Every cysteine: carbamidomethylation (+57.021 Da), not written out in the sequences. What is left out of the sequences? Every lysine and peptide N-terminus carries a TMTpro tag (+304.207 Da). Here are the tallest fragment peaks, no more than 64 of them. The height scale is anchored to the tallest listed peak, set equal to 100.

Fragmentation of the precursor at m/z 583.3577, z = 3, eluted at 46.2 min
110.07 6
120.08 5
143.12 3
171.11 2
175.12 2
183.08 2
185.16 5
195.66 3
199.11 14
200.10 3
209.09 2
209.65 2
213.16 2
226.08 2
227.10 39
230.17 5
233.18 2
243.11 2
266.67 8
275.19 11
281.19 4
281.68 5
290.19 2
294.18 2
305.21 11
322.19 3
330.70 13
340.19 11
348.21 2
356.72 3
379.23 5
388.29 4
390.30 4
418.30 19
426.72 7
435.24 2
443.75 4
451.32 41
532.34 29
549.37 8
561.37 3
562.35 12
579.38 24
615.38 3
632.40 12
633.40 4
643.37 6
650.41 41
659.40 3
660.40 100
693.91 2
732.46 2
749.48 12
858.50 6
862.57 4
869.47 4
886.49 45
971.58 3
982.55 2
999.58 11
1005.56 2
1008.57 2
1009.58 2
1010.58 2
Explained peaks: 451.32 [y1], 579.38 [y2], 290.19 [y2^2+], 650.41 [y3], 749.48 [y4], 862.57 [y5], 418.30 [b1], 532.34 [b2], 660.40 [b3], 886.49 [b5], 999.58 [b6], 561.37 [y2-18], 562.35 [y2-17], 281.68 [y2-17^2+], 732.46 [y4-17], 643.37 [b3-17], 869.47 [b5-17], 982.55 [b6-17], 390.30 [a1], 632.40 [a3], 858.50 [a5], 971.58 [a6], 143.12 [internal VA-28], 171.11 [internal VA], 185.16 [internal LV-28], 199.11 [internal PE-28], 200.10 [internal AQ], 209.09 [internal PE-18], 213.16 [internal LV], 227.10 [internal PE], 243.11 [internal NQ], 340.19 [internal PEL], 305.21 [intact tag]
Candidate peptides:
  LNQPELVAQK - 0.99
Mods: only the fixed ones
Neutral mass: 1747.051 Da

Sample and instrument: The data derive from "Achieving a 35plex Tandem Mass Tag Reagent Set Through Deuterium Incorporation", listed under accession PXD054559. This one is from Homo sapiens. The study extends TMTpro isobaric tagging to a 35-plex set by adding deuterium-containing reporter variants, normalising non-deuterated and deuterated channels as separate sub-plexes joined by a bridge channel. The approach was applied to compare protein expression between human cell lines and to a cysteine chemoproteomics experiment for compounds binding Pin1 cysteine-113. Sample conditions: material: cells. Digest: trypsin. Fragmented using HCD.